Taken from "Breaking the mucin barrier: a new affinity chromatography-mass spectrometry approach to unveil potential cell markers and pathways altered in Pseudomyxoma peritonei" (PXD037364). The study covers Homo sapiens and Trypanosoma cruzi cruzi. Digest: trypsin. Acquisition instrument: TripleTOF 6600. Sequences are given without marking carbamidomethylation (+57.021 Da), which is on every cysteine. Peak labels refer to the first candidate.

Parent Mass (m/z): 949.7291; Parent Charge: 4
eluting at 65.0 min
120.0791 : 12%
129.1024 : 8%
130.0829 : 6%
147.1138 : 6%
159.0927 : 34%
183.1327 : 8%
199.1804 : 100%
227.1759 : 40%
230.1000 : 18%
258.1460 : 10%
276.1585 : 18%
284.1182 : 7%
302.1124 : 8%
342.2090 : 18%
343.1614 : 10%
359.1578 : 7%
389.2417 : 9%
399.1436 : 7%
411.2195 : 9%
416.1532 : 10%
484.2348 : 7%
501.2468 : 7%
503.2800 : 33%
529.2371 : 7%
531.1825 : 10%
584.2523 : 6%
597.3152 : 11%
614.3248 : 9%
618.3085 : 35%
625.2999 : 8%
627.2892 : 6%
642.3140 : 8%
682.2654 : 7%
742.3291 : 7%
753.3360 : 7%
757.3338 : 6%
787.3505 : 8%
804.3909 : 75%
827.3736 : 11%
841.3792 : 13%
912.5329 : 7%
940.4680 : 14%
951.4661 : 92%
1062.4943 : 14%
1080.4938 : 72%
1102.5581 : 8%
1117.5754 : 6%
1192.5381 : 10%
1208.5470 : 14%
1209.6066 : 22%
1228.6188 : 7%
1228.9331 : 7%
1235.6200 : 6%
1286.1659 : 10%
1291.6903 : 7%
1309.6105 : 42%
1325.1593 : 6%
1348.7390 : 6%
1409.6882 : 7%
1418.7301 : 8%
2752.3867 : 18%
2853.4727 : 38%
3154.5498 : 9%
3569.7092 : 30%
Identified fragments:
* 147.1138 = y1 +K
* 276.1585 = y2 +E
* 389.2417 = y3 +L
* 503.2800 = y4 +N
* 618.3085 = y5 +D
* 804.3909 = y6 +W
* 951.4661 = y7 +F
* 1080.4938 = y8 +E
* 1208.5470 = y9 +Q
* 1309.6105 = y10 +T
* 2752.3867 = y23
* 2853.4727 = y24 +T
* 3154.5498 = y27 +DSV
* 3569.7092 = y30 +DNW
* 227.1759 = b2 +LL
* 342.2090 = b3 +D
* 642.3140 = b5 +NW
* 1117.5754 = b19^2+
* 129.1024 = y1-H2O
* 258.1460 = y2-H2O
* 787.3505 = y6-NH3
* 1062.4943 = y8-H2O
* 1418.7301 = y24-NH3^2+
* 625.2999 = b5-NH3
* 1235.6200 = b22-NH3^2+
* 1286.1659 = b23-NH3^2+
* 199.1804 = a2
* 302.1124 = internal-WD
* 343.1614 = internal-LDN
* 359.1578 = internal-TQE
* 529.2371 = internal-LDNW
* 531.1825 = internal-DNWD
* 120.0791 = F immonium
* 159.0927 = W immonium
Best hit: LLDNWDSVTSTFSKLREQLGPVTQEFWDNLEK
Confidence: 99%
Formula: C171H259N43O55 | Precursor error: +2.1 ppm | Share of listed intensity explained: 76% | Bond coverage: 16 of 31 | Residues the ladder does not order: N4-W5, D6-V8, S10-L19, G20-V22